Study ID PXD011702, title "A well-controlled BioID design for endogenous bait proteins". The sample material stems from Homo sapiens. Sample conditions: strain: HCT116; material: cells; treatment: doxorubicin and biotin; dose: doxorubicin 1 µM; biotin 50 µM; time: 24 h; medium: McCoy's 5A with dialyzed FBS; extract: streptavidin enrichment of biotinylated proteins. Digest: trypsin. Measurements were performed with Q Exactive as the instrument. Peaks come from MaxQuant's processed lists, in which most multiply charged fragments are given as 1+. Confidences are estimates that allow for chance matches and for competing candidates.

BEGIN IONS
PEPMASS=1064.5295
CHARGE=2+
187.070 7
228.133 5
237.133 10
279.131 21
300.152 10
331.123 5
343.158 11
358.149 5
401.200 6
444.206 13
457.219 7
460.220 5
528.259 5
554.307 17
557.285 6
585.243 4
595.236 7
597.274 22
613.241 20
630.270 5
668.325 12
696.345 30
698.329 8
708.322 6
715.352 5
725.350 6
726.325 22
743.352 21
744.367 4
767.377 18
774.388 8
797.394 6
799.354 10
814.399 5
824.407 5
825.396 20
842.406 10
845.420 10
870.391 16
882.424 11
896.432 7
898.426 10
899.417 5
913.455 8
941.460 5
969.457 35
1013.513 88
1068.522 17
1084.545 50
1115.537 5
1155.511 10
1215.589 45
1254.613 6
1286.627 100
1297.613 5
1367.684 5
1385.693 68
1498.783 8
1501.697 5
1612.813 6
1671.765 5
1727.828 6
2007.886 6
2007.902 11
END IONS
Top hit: GELTDNLVAMAPAAGYHVWL
Assignment confidence: 0.99
Modifications: none | Formula: C97H146N24O28S | Calculated mass: 2127.0459 Da | Protein: Gem-associated protein 5 (GEMIN5, Q8TEQ6) | Taxon: Homo sapiens | Termini: one end was not made by the enzyme | Residues whose order the peaks leave open: G1-E2, P12-A13, G15-Y16, H17-L20
Peak labels: 554.307 y4, 774.388 y6, 845.420 y7, 1013.513 y9, 1084.545 y10, 1215.589 y11, 1286.627 y12, 1385.693 y13, 1498.783 y14, 1612.813 y15, 1727.828 y16, 187.070 b2, 300.152 b3, 401.200 b4, 630.270 b6, 743.352 b7, 913.455 b9, 1115.537 b11, 613.241 b6-NH3, 725.350 b7-H2O, 726.325 b7-NH3, 824.407 b8-H2O, 825.396 b8-NH3, 896.432 b9-NH3, 715.352 a7, 228.133 internal NL, 237.133 internal HV, 331.123 internal TDN, 343.158 internal DNL, 358.149 internal GYH, 444.206 internal LTDN, 457.219 internal GYHV, 597.274 internal PAAGYH